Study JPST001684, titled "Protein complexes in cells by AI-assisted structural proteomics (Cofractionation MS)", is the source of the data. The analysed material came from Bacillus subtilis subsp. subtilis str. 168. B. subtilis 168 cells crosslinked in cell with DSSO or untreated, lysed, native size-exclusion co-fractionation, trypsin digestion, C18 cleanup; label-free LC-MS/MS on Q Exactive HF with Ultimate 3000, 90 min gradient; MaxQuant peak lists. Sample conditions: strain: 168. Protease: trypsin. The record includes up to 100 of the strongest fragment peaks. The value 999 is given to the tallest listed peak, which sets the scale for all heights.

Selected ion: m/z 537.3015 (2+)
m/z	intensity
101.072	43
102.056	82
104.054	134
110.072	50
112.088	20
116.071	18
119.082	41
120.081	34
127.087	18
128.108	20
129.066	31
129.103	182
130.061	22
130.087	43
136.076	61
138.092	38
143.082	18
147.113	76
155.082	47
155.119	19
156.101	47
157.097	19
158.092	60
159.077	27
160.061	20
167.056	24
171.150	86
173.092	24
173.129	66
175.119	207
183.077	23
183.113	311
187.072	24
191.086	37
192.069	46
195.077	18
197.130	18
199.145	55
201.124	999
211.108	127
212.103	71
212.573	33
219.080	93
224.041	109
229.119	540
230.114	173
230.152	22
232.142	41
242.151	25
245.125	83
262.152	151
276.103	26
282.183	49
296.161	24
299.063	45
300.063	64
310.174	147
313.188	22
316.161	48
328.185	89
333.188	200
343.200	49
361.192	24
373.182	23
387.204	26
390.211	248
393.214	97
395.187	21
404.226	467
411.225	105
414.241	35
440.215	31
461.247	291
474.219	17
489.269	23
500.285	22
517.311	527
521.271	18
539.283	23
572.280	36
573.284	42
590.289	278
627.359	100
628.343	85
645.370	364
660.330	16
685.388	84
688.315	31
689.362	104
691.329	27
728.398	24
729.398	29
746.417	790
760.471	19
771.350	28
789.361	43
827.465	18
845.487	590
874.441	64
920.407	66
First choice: EVVTQLAASR
How sure: confident
Chemical formula: C45H80N14O16
Monoisotopic mass: 1072.5877 Da
Mass error: +0.7 ppm
Matched intensity: 64%
Bonds covered: 8 of 9
Protein: Uncharacterized protein YrkD (yrkD, P54431)
Protein's organism: Bacillus subtilis
Precursor neutral mass: 1072.588 Da
Order taken from the database: E1-V2
Fragment assignments:
* 101.072 = imm. Q
* 102.056 = a1
* 112.088 = imm. R-NH3
* 143.082 = int. AA
* 158.092 = y1-NH3
* 159.077 = int. AS
* 171.150 = int. VV-CO
* 175.119 = y1
* 199.145 = int. VV
* 201.124 = a2
* 211.108 = b2-H2O
* 212.103 = int. TQ-H2O
* 229.119 = b2
* 230.114 = int. TQ
* 242.151 = int. QL
* 245.125 = y2-NH3
* 262.152 = y2
* 310.174 = b3-H2O
* 313.188 = int. QLA
* 316.161 = y3-NH3
* 328.185 = b3
* 333.188 = y3
* 343.200 = int. TQL
* 387.204 = y4-NH3
* 404.226 = y4
* 411.225 = b4-H2O
* 414.241 = y8-H2O++
* 500.285 = y5-NH3
* 517.311 = y5
* 539.283 = b5-H2O
* 627.359 = y6-H2O
* 628.343 = y6-NH3
* 645.370 = y6
* 729.398 = y7-NH3
* 746.417 = y7
* 845.487 = y8